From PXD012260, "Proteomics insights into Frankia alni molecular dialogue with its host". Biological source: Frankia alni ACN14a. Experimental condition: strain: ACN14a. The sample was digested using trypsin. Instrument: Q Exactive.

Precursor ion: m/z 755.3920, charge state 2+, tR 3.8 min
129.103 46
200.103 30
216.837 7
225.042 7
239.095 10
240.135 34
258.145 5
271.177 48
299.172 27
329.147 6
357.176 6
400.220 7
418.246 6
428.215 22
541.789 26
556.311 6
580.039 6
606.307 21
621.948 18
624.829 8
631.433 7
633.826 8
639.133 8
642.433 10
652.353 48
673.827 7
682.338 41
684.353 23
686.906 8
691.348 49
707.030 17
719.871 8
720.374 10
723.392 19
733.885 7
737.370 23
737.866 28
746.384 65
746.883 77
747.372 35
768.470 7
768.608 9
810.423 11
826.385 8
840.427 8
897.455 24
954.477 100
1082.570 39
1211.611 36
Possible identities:
1) AAGVEKGSGTPHRDK (secure, 99%)
Modifications: none
Elemental formula: C62H104N22O22
Cleavages seen: 12 of 14
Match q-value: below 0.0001
Protein: Large ribosomal subunit protein uL11 (rplK, Q0RRT6)
Residues: 85-99
Taxon: Frankia alni
Measured neutral mass: 1508.769 Da
Assigned peaks: 954.477 (y9), 746.883 (parent-NH3++), 746.384 (parent-H2O++), 652.353 (y5), 271.177 (a4), 129.103 (y1-H2O), 682.338 (b14++), 1082.570 (y10), 1211.611 (y11), 240.135 (internal EK-H2O), 200.103 (b3), 299.172 (b4), 541.789 (y10++), 897.455 (y8), 684.353 (y13++), 428.215 (b5), 606.307 (y11++), 810.423 (y7), 720.374 (y14++ isotope), 719.871 (y14++), 624.829 (b13++), 840.427 (b10-H2O), 400.220 (a5), 673.827 (b14-NH3++), 556.311 (b6), 357.176 (internal AGVE), 418.246 (y3), 258.145 (internal EK)